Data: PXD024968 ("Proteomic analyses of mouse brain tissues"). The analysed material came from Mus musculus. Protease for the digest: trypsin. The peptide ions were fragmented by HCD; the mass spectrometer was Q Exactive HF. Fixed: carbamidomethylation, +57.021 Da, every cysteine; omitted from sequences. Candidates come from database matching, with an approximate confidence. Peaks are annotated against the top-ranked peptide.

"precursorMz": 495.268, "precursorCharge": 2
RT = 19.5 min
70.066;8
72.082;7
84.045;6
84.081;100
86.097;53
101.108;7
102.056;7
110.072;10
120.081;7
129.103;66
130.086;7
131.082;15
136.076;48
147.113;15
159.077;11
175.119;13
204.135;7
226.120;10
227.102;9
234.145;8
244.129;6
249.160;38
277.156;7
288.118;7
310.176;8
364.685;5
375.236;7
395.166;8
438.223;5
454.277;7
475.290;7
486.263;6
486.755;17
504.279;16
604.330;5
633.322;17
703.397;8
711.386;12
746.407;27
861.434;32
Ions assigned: [(175.119, "y1"), (375.236, "y3"), (504.279, "y4"), (633.322, "y5"), (746.407, "y6"), (861.434, "y7"), (244.129, "b2"), (226.120, "b2-H2O"), (227.102, "b2-NH3"), (101.108, "a1"), (486.755, "p-NH3++"), (84.045, "immonium E-H2O"), (84.081, "immonium K-NH3"), (86.097, "immonium L/I"), (102.056, "immonium E")]
Potential peptides:
  KDLEESIR [0.99]
PTMs: none
Chemical formula: C41H72N12O16
Theoretical neutral mass: 988.5189 Da
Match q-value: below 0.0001
Neutral mass: 988.521 Da
Stretches of unproven order: S6-I7